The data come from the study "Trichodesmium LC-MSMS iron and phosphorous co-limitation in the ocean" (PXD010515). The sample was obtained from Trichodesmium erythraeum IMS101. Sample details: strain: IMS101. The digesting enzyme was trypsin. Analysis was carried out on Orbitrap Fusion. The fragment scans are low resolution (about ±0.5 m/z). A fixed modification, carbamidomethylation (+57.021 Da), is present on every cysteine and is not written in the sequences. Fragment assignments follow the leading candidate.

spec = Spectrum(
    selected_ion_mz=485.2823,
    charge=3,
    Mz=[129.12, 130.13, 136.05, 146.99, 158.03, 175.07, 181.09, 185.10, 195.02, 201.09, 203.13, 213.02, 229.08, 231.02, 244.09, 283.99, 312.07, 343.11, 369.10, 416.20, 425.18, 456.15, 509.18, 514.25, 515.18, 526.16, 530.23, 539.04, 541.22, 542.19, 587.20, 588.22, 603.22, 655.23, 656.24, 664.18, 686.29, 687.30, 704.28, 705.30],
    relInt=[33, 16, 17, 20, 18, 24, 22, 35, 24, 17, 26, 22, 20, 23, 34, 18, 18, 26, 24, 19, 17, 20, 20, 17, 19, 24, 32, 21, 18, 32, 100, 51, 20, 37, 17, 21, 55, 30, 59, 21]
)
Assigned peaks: 175.07 = y(1) +R, 416.20 = y(4) +GAL, 530.23 = y(5) +N, 587.20 = y(6) +G, 686.29 = y(7) +V, 542.19 = b(5), 655.23 = b(6) +I, 425.18 = b(8)-H2O++, 158.03 = y(1)-NH3 or b(3)++, 588.22 = y(6) isotope, 656.24 = b(6) isotope, 687.30 = y(7) isotope
Leading candidate: AKNPMILVGNGALR
Chance of being right: 0.99
Chemical formula: C63H112N20O17S; Monoisotopic mass: 1452.8235 Da; Precursor mass error: +1.1 ppm; Explained intensity: 40%; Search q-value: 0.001; Precursor neutral mass: 1452.825 Da; Stretches of unproven order: A1-M5, G11-L13